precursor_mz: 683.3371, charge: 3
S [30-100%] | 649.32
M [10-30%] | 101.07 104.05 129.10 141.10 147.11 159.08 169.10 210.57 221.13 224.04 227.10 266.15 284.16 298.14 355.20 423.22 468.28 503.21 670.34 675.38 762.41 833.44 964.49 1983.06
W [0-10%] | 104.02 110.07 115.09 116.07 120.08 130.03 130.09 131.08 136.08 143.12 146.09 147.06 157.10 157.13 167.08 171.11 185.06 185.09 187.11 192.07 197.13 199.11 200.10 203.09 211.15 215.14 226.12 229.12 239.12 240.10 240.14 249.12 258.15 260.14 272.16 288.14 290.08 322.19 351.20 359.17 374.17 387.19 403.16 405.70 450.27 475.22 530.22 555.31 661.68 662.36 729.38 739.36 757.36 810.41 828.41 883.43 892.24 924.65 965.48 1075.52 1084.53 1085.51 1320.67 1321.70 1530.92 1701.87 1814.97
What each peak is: immonium Q 101.07; immonium M 104.05; immonium F 120.08; y1-H2O 129.10; y1-NH3 130.09; internal-SA-CO 131.08; internal-VA-CO 143.12; y1 147.11; a2 157.10; internal-SA 159.08; b2-H2O 167.08; internal-SV-H2O 169.10; internal-VA 171.11; b2 185.09; internal-SV 187.11; internal-PE-CO 199.11; internal-AQ 200.10; internal-MA 203.09; internal-IP 211.15; internal-PE 227.10; y2-H2O 258.15; b3-H2O 266.15; internal-ALS 272.16; b3 284.16; b4 355.20; internal-PEF 374.17; y3 423.22; b5-H2O 450.27; b5 468.28; internal-PEFE 503.21; b6 555.31; y5 649.32; b7 670.34; a8 729.38; b8-H2O 739.36; b8 757.36; y6 762.41; b9-H2O 810.41; b9 828.41; y7 833.44; y8 964.49; y9-NH3 1075.52; b11 1084.53
Rank 1: PSVALSDSAQQMAIPEFEK (99%)
Elemental formula: C89H142N22O31S
Intensity explained: 63%
Bonds covered: 14 of 18
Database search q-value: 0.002
Protein: Protein AroA(G) (aroA, P39912)
Protein's organism: Bacillus subtilis
Observed mass: 2046.989 Da
Peptide ends: one end was not made by the enzyme
Order taken from the database: P1-S2, P15-E16, F17-E18

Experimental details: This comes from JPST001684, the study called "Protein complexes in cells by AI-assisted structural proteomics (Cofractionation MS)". This sample is of Bacillus subtilis subsp. subtilis str. 168 origin. Conditions of this sample: strain: 168. Protease used: trypsin. Which instrument? Q Exactive.